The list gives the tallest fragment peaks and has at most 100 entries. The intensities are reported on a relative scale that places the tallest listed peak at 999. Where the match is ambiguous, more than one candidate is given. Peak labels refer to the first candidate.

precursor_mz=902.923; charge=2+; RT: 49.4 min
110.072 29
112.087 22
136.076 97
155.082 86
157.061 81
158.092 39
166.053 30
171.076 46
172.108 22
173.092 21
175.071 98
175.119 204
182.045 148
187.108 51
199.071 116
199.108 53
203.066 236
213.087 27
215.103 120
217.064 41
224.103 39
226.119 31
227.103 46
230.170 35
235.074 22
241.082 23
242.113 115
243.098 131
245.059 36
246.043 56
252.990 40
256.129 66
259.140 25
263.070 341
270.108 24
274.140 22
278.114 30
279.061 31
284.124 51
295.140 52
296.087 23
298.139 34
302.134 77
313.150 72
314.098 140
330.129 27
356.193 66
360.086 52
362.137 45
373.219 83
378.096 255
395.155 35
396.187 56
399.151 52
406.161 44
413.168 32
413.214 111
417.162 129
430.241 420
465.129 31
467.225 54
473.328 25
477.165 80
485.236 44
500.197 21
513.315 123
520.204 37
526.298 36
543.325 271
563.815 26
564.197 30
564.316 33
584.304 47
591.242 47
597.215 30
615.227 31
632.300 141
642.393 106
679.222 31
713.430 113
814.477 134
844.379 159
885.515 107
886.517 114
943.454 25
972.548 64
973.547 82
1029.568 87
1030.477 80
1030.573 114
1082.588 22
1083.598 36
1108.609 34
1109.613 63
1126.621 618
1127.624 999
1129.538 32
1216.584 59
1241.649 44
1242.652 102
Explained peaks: 112.087: imm R-NH3 | 158.092: y1-NH3 | 175.071: a2 | 175.119: y1 | 203.066: b2 | 224.103: PGS-H2O internal | 242.113: PGS internal | 256.129: GPT internal | 259.140: y2-NH3 | 270.108: DPG internal | 274.140: a3 | 284.124: b3-H2O | 302.134: b3 | 313.150: PGSA internal | 330.129: DVD internal | 356.193: y3-NH3 | 362.137: VDM[+15.9949] internal | 373.219: y3 | 378.096: DM[+15.9949]D internal | 399.151: b4-H2O | 413.214: y4-NH3 | 417.162: b4 | 430.241: y4 | 477.165: DVDM[+15.9949] internal | 485.236: PGSATA internal | 500.197: b5-CH4SO | 526.298: y5-NH3 | 543.325: y5 | 563.815: y12 2+ | 564.197: b5 | 564.316: y12 2+ iso1 | 615.227: b6-CH4SO | 642.393: y6 | 679.222: b6 | 713.430: y7 | 814.477: y8 | 885.515: y9 | 886.517: y9 iso1 | 972.548: y10 | 1029.568: y11 | 1108.609: y12-H2O | 1126.621: y12 | 1241.649: y13
Proposed sequence: SDVDM[+15.9949]DPGSATAVLGPTR
Est. probability: 99%
Modifications: oxidation on M5; Formula: C73H121N21O30S; Calculated monoisotopic mass: 1803.8309 Da; Bond coverage: 15 of 17; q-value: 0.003; Observed mass: 1803.831 Da; Order taken from the database: S1-D2, P16-T17

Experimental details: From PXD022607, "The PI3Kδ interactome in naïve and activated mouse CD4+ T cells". Source species: Mus musculus. Experimental condition: material: CD4+ T cell blasts; extract: streptavidin affinity purification; mixed: p110δ-AviTag vs control pull-down, unstimulated vs TCR-stimulated. Digestion protease: trypsin. MS2 spectra: HCD, acquired on Q Exactive Plus.